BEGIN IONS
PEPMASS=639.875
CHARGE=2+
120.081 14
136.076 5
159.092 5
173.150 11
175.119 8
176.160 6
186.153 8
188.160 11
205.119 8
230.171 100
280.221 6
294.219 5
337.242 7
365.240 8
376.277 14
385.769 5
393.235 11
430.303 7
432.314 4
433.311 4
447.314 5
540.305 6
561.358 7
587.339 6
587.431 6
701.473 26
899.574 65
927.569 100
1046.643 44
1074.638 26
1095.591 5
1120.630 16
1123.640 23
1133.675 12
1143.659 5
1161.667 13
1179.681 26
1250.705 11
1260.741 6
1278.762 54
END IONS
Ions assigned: 205.119 y2 | 587.431 b1 | 701.473 b3 | 927.569 b5 | 1074.638 b6 | 1161.667 b7 | 1143.659 b7-H2O | 899.574 a5 | 1046.643 a6 | 1133.675 a7 | 120.081 immonium F | 230.171 whole tag
Suggested sequence: (tmt)-K(tmt)GGPEFSV
How sure: 0.95
Competing matches: -
PTMs: a TMT 6/10/11-plex tag on the N-terminus and a TMT 6/10/11-plex tag on K1 | Chemical formula: C53[13C]8H97N11[15N]2O16 | Calculated monoisotopic mass: 1277.7385 Da | Share of listed intensity explained: 59% | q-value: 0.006 | Protein match: Palmitoyltransferase ZDHHC7 (ZDHHC7, Q9NXF8) | Taxon: Homo sapiens | Order taken from the database: P4-E5

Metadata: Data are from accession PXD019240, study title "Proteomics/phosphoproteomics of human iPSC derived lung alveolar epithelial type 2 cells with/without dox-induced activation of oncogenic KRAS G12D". Organism of origin: Homo sapiens. Sample details: strain: iPSC line with NKX2-1 GFP and SFTPC tdTomato reporters; material: iPSC-derived alveolar epithelial type 2 cells; genotype: doxycycline-inducible KRAS G12D in AAVS1; extract: whole proteome; tmt mix: doxycycline vs vehicle. Protease: trypsin. Instrument: Q Exactive HF-X. The peak lists were processed by MaxQuant, which moves fragments of known charge to their 1+ m/z.